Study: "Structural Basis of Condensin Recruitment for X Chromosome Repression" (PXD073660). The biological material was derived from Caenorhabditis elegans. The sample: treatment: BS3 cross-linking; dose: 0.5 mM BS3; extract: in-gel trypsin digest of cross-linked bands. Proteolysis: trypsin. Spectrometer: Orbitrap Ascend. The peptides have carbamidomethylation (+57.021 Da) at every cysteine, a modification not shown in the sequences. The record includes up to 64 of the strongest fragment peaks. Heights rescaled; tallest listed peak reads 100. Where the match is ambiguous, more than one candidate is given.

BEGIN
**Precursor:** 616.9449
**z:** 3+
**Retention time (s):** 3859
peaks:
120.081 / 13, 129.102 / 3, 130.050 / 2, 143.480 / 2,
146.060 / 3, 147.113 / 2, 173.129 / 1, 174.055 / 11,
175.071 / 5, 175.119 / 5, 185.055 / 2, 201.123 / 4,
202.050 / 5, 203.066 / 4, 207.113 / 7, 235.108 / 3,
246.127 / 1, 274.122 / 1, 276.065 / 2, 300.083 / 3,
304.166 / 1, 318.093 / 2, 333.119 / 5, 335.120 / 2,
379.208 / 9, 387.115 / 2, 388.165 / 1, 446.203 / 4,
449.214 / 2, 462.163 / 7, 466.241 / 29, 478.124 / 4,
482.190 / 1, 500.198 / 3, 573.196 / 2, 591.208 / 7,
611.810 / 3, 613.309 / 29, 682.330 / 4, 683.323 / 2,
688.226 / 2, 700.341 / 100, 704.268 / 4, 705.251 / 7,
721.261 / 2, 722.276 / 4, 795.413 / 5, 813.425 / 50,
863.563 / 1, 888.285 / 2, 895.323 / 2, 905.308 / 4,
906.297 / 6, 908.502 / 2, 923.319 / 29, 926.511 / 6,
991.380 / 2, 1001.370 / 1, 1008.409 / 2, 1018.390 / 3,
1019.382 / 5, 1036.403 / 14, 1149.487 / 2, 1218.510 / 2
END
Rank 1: DSDCLNW[+31.9898]LLSFSGFR
Reliability: 0.90
Competing matches: none found
Modifications: dioxidation on W7; Chemical formula: C81H117N21O27S; Calculated monoisotopic mass: 1847.8148 Da; Error: -1.1 ppm; Intensity explained: 86%; Backbone bonds with an ion: 12 of 14; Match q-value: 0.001; Neutral mass: 1847.813 Da; Order not shown by the fragments: D1-S2, G13-F14
Matched peaks: 700.341 y6 | 813.425 y7 | 613.309 y5 | 923.319 b7 | 466.241 y4 | 1036.403 b8 | 120.081 F immonium | 379.208 y3 | 591.208 b5 | 207.113 internal SF-CO | 705.251 b6 | 926.511 y8 | 906.297 b7-NH3 | 333.119 internal NW[+31.9898] | 175.071 a2 | 1019.382 b8-NH3 | 795.413 y7-H2O | 175.119 y1 | 478.124 b4 | 682.330 y6-H2O | 905.308 b7-H2O | 201.123 internal LS | 203.066 b2 | 446.203 internal LNW[+31.9898] | 300.083 b3-H2O | 1018.390 b8-H2O | 235.108 internal SF | 185.055 b2-H2O | 318.093 b3 | 1008.409 a8 | 573.196 b5-H2O | 449.214 y4-NH3 | 895.323 a7 | 1149.487 b9 | 276.065 internal DC | 908.502 y8-H2O | 688.226 b6-NH3 | 1218.510 b10-H2O | 246.127 internal CL-CO | 173.129 internal LS-CO | 388.165 internal CLN | 274.122 internal CL